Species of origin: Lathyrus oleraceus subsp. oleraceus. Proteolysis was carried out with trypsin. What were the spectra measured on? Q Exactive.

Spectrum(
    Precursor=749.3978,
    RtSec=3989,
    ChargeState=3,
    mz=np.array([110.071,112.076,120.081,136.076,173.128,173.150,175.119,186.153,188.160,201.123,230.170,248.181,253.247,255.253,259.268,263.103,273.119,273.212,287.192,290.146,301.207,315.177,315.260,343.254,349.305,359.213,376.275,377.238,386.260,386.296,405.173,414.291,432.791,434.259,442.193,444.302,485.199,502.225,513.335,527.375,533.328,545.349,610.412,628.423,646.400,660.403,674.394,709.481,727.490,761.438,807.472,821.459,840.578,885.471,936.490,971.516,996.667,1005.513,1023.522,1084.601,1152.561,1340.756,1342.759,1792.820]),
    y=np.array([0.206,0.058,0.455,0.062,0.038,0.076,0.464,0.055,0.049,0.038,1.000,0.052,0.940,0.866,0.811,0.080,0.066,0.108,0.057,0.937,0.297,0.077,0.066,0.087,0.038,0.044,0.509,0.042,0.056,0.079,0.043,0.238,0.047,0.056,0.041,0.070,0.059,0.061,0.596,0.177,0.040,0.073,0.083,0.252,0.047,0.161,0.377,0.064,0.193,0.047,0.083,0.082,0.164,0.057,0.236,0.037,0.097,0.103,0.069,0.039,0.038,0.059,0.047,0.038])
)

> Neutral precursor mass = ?
2245.172 Da, found by subtracting 1.00728 from the m/z and multiplying the difference by 3.

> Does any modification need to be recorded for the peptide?
Affirmative: a TMT 6/10/11-plex tag on the N-terminus and a TMT 6/10/11-plex tag on K15.

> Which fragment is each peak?
- 376.275: y1 +K(+229.16)
- 513.335: y2 +H
- 660.403: y3 +F
- 807.472: y4 +F
- 343.254: b1 +(+229.16)-I
- 444.302: b2 +T
- 545.349: b3 +T
- 674.394: b4 +E
- 821.459: b5 +F
- 936.490: b6 +D
- 1023.522: b7 +S
- 1152.561: b8 +E
- 1005.513: b7-H2O
- 315.260: a1
- 646.400: a4
- 110.071: H immonium
- 120.081: F immonium
- 230.170: cleaved tag

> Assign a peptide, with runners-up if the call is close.
* (+229.16)-ITTEFDSESTVFFHK(+229.16)	99%

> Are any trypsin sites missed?
No missed cleavages.

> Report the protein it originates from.
Outer envelope pore protein 37, chloroplastic (OEP37, Q4LDF9, Pisum sativum), residues 41 to 55.

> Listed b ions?
b1, b2, b3, b4, b5, b6, b7 and b8.

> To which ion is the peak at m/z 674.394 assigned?
m/z 674.394 represents b4, namely the first 4 residues (ITTE), charge 1+.